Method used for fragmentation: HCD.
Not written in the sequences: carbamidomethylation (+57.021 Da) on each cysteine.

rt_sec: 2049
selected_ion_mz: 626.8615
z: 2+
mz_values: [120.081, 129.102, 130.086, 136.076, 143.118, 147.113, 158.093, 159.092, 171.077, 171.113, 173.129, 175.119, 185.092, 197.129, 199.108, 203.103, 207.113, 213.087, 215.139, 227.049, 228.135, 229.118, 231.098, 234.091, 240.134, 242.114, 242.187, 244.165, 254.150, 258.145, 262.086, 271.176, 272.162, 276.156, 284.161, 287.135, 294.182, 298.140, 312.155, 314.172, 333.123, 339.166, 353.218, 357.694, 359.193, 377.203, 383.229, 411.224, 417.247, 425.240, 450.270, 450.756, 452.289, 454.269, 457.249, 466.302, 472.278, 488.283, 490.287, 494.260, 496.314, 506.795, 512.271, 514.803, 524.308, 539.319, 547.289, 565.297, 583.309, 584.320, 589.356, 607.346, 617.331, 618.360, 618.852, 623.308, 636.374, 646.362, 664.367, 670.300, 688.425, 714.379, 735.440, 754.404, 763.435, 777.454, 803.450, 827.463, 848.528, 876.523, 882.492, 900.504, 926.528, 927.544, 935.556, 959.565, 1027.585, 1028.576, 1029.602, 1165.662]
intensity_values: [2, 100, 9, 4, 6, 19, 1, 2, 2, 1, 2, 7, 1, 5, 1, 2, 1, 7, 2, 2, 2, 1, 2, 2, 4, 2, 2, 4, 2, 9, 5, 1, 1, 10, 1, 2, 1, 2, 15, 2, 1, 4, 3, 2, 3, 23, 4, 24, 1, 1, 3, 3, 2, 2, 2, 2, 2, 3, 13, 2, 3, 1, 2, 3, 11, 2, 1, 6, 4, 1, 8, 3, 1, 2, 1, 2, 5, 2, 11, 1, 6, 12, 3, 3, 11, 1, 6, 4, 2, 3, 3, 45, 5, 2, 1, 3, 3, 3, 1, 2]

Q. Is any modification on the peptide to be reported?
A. Yes. Reportable: cyclisation to pyroglutamate on the N-terminus.

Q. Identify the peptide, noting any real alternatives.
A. (-17.03)-QLKPDVVITEK
Conf.: 99%
Other contenders: none in contention

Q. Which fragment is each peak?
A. 147.113 = y1 | 276.156 = y2 | 377.203 = y3 | 490.287 = y4 | 589.356 = y5 | 688.425 = y6 | 803.450 = y7 | 900.504 = y8 | 450.756 = y8²⁺ | 514.803 = y9²⁺ | 353.218 = b3 | 450.270 = b4 | 565.297 = b5 | 664.367 = b6 | 763.435 = b7 | 876.523 = b8 | 129.102 = y1-H2O | 130.086 = y1-NH3 | 258.145 = y2-H2O | 359.193 = y3-H2O | 472.278 = y4-H2O | 882.492 = y8-H2O | 207.113 = b2-H2O | 547.289 = b5-H2O | 646.362 = b6-H2O | 959.565 = b9-H2O | 197.129 = a2 | 636.374 = a6 | 735.440 = a7 | 848.528 = a8 | 312.155 = internal PDV | 314.172 = internal DVV | 411.224 = internal PDVV | 454.269 = internal LKPD | 524.308 = internal PDVVI

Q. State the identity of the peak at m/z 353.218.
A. mz=353.218; ion=b3; description=the first 3 residues (QLK), charge 1+

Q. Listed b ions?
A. b3, b4, b5, b6, b7 and b8.

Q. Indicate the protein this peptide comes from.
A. T-complex protein 1 subunit gamma (CCT3, P49368), residues 284 to 294.